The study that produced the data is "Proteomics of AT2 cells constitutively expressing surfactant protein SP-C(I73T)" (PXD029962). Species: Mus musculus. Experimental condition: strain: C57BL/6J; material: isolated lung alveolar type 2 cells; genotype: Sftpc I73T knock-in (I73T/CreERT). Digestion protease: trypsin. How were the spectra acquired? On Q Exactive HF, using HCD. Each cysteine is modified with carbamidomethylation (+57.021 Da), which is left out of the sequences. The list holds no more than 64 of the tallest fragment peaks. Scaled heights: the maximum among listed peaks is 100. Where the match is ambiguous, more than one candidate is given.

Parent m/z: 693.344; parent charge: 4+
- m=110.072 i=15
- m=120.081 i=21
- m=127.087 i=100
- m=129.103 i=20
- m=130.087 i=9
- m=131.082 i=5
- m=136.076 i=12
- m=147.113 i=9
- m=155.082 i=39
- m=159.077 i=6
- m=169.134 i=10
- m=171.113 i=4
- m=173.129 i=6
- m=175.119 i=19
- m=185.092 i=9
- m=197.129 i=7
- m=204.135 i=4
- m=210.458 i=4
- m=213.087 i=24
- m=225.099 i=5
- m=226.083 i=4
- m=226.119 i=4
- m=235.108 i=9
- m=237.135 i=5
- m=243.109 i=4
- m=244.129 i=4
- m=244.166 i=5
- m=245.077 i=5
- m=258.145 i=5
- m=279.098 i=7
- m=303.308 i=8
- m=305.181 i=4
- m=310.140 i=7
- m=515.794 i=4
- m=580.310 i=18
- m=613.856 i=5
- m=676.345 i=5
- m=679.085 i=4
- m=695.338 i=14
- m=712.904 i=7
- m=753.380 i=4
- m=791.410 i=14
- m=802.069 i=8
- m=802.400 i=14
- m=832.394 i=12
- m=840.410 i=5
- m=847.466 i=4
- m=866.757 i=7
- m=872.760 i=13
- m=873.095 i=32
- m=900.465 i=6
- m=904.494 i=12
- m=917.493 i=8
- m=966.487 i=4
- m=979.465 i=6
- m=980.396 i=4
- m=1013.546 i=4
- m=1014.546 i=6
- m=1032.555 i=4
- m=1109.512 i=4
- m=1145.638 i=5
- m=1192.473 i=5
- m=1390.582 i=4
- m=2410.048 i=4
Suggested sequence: GPPDFSSDEEREPTPVLGSGASVGR[+14.0157]GR
ID confidence: 35%
Runners-up: anything else (prob. 65%)
Peaks accounted for:
120.081: Imm-F
127.087: a2
155.082: b2
175.119: y1
226.119: internal SVG-H2O
244.129: internal SVG
258.145: internal LGS
310.140: internal PPD
515.794: y11 2+
613.856: y13 2+
679.085: y26 4+
712.904: y15 2+
802.069: y23 3+
802.400: y23 3+ isotope
840.410: y24 3+
872.760: y25 3+
873.095: y25 3+ isotope
900.465: y10-NH3
917.493: y10
1013.546: y11-NH3